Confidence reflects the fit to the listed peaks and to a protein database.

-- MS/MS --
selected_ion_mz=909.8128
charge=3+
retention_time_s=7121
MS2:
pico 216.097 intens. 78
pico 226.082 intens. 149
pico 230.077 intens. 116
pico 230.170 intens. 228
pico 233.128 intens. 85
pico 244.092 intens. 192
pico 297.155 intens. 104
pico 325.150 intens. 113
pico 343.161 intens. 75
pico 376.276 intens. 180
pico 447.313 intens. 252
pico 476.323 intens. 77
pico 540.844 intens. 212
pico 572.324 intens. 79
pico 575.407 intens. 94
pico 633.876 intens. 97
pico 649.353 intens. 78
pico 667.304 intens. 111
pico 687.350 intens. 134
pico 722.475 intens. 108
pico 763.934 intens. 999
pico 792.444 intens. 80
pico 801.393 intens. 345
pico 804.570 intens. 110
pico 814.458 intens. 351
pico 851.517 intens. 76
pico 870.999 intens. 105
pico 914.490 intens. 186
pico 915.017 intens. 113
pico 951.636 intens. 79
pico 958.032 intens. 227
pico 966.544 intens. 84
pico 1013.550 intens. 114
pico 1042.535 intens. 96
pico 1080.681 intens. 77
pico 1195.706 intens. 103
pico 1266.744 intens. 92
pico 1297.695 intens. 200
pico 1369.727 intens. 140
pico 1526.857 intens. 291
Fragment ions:
376.276 y1
447.313 y2
804.570 y3
951.636 y4
476.323 y4++
1080.681 y5
540.844 y5++
1195.706 y6
1266.744 y7
633.876 y7++
1526.857 y9
763.934 y9++
814.458 y10++
870.999 y11++
958.032 y13++
244.092 b2
343.161 b3
1013.550 y14-NH3++
226.082 b2-H2O
325.150 b3-H2O
667.304 b6-H2O
216.097 a2
230.077 internal-DN
230.170 cleaved tag
Possible sequences:
1) ENVDNLQSSLTPYADEFK[TMT6plex]AK[TMT6plex] (confidence 0.99)
Mods: a TMT 6/10/11-plex tag on K18 and a TMT 6/10/11-plex tag on K20; Elemental formula: C115[13C]8H193N27[15N]2O40; Error: -0.1 ppm; Cleavages seen: 13 of 19; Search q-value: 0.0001; Protein: Apolipoprotein A-IV (APOA4, M3W955); Position in protein: 170-189; Species: Felis catus

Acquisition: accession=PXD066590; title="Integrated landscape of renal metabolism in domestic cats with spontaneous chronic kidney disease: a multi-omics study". The sample was prepared from Felis catus. Recorded for this sample: material: kidney medulla. Enzymatic digestion was performed using trypsin. Run on Orbitrap Fusion Lumos.